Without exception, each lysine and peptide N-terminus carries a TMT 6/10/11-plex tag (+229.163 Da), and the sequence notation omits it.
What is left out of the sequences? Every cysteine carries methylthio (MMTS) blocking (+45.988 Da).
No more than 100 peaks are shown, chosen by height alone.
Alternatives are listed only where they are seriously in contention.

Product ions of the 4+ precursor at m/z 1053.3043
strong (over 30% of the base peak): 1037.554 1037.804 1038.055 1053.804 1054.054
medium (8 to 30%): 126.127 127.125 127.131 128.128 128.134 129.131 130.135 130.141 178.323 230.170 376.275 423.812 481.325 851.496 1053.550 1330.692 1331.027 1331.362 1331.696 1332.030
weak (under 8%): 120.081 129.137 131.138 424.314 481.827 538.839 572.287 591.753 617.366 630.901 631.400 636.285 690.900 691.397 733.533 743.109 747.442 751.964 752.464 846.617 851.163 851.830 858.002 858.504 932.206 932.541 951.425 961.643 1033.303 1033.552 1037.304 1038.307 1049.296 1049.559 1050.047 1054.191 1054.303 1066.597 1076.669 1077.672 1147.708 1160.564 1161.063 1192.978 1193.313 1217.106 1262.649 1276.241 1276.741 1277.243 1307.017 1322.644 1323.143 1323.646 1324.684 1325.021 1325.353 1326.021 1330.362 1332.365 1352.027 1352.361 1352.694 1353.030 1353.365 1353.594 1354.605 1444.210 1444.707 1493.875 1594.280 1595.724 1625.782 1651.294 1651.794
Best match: GM[Oxidation]SDYSETTAEIEPVERLEIPDLELADDLKK
Match probability: 99%
Formula: C175[13C]12H304N39[15N]3O64S
Calculated mass: 4209.1859 Da
Error: +0.5 ppm
Intensity explained: 35%
Bond coverage: 11 of 30
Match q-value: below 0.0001
From protein: Titin (Ttn, A2ASS6)
Protein's organism: Mus musculus
Precursor neutral mass: 4209.188 Da
Peaks accounted for: 126.127 tag reporter, 127.125 tag reporter, 127.131 tag reporter, 128.128 tag reporter, 128.134 tag reporter, 129.131 tag reporter, 129.137 tag reporter, 130.135 tag reporter, 130.141 tag reporter, 131.138 tag reporter, 230.170 intact tag, 376.275 y1, 423.812 y3++, 424.314 y3++ iso1, 481.325 y4++, 481.827 y4++ iso1, 538.839 y5++, 572.287 b4-CH4SO, 630.901 y7++, 631.400 y7++ iso1, 636.285 b4, 733.533 y2, 751.964 y9++, 752.464 y9++ iso1, 846.617 y3, 851.163 y18+++, 851.496 y18+++ iso1, 851.830 y18+++ iso2, 858.002 y11++, 858.504 y11++ iso1, 951.425 b7-CH4SO, 961.643 y4, 1037.304 precursor-CH4SO++++, 1076.669 y5, 1077.672 y5 iso1, 1147.708 y6, 1276.241 y18++, 1276.741 y18++ iso1, 1277.243 y18++ iso2, 1353.594 b11-CH4SO, 1354.605 b11-CH4SO iso1, 1595.724 b13-CH4SO

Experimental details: Organism(s): Mus musculus. The enzyme used for digestion was trypsin. These spectra were measured on Orbitrap Fusion Lumos.